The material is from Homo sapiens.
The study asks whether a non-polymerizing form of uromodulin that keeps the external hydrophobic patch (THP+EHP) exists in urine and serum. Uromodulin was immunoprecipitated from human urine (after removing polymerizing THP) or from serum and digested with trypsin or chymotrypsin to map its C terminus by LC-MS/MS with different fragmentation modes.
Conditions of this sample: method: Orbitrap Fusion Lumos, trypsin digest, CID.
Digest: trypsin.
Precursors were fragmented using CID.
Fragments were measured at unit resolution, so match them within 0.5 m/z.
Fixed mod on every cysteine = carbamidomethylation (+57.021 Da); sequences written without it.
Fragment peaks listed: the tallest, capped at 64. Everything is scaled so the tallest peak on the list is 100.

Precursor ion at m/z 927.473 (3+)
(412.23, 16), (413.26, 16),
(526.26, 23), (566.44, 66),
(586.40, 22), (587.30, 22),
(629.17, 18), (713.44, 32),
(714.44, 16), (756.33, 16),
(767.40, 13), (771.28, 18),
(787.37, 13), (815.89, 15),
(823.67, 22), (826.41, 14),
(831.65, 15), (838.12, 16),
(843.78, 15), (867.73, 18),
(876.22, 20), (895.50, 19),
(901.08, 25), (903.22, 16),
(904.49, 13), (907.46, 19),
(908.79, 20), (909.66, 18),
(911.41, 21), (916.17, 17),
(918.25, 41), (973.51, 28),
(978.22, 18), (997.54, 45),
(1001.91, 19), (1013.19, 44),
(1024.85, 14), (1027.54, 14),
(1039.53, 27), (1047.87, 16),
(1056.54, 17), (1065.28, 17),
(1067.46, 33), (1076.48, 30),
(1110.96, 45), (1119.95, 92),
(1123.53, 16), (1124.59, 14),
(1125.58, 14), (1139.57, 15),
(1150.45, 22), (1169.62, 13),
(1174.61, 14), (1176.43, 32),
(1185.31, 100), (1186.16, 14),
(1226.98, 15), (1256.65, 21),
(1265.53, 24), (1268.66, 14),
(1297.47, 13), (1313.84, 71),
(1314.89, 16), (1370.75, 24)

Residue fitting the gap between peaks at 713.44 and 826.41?
Taking the difference yields 112.97, in agreement with leucine or isoleucine (L/I), residue mass 113.08.

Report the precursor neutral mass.
By the relation M = (m/z − 1.00728) × 3, M is 2779.397 Da.

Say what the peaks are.
566.44,y5
713.44,y6
826.41,y7
973.51,y8
1256.65,y11
1370.75,y13
815.89,y15 2+
1013.19,y19 2+
1185.31,y22 2+
1265.53,y23 2+
908.79,y25 3+
412.23,b4
756.33,b7
1150.45,b11
1297.47,b12
904.49,b18 2+
978.22,b19 2+
895.50,b18-H2O 2+
1313.84,y12 or y24 2+
714.44,y6 13C

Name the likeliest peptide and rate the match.
GPPCPSCPAPEFLGGPSVFLFPPKPK
How sure: very strong, 99%

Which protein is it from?
Immunoglobulin heavy constant gamma 4 (IGHG4, P01861), residues 103 to 128.

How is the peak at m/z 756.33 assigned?
You are looking at b7 at m/z 756.33, which corresponds to the first 7 residues (GPPCPSC), charge 1+.

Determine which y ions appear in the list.
y5, y6, y7, y8, y11, y13, y15, y19, y22, y23 and y25.

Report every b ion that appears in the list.
b4, b7, b11, b12, b18 and b19.